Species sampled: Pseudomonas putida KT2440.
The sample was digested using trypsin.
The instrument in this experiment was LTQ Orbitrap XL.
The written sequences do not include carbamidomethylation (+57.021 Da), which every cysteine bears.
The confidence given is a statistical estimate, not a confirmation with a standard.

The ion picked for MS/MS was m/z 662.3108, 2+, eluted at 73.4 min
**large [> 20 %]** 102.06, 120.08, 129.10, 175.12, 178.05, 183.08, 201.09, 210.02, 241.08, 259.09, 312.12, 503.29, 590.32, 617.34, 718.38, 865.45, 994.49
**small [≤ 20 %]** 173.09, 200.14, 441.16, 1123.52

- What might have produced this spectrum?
  EAEEFQSSQIR
Confidence: very high

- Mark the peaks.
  [(102.06, "a(1)"), (120.08, "F immonium"), (173.09, "a(2)"), (175.12, "y(1)"), (183.08, "b(2)-H2O"), (201.09, "b(2)"), (241.08, "EE-H2O internal"), (259.09, "EE internal"), (312.12, "b(3)-H2O"), (441.16, "b(4)-H2O"), (503.29, "y(4)"), (590.32, "y(5)"), (718.38, "y(6)"), (865.45, "y(7)"), (994.49, "y(8)")]

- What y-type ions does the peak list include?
  y1, y4, y5, y6, y7 and y8.

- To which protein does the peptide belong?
  Uncharacterized protein (PP_5495, A0A140FW50), residues 134 to 144.

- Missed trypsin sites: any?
  No missed cleavages.

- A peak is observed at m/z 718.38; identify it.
  The ion observed at m/z 718.38 is y(6). It represents the last 6 residues (QSSQIR), charge 1+.